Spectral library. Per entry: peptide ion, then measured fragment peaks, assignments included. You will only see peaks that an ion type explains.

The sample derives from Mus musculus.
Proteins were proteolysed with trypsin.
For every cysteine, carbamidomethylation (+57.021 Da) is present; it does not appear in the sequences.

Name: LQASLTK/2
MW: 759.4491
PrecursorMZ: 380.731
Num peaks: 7
129.102 100 y1-H2O
130.086 75 y1-NH3
147.113 85 y1
248.160 94 y2
519.314 61 y5
630.345 34 y6-NH3
647.370 21 y6
Estimated confidence: 0.98

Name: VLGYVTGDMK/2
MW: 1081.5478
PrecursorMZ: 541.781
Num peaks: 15
129.102 28 y1-H2O
130.086 17 y1-NH3
136.076 64 Imm-Y
147.113 21 y1
185.165 100 a2
201.124 18 internal VT
213.160 33 b2
270.182 10 b3
274.103 7 internal TGD
278.153 20 y2
551.251 33 y5
650.318 22 y6
813.380 10 y7
870.401 80 y8
983.485 14 y9
Estimated confidence: 0.99

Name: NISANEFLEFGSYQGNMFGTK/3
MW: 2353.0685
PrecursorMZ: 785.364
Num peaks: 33
101.071 10 Imm-Q
102.055 12 Imm-E
120.081 99 Imm-F
129.102 18 y1-H2O
136.076 72 Imm-Y
147.113 13 y1
200.139 100 a2
205.097 8 internal FG
228.134 34 b2
243.132 8 internal LE
244.092 12 internal NE
292.129 14 internal YQ
305.182 29 y3
390.203 7 internal EFL
391.160 12 internal NEF
402.162 8 internal SANE
452.250 28 y4
583.293 13 y5
612.263 8 b6-NH3
629.291 12 b6
697.331 8 y6
754.355 64 y7
759.332 10 b7-NH3
776.357 10 b7
865.386 23 y8-NH3
872.413 8 b8-NH3
882.413 27 y8
1001.461 7 b9-NH3
1018.488 11 b9
1045.480 19 y9
1132.507 13 y10
1189.528 30 y11
1336.598 15 y12
Estimated confidence: 0.99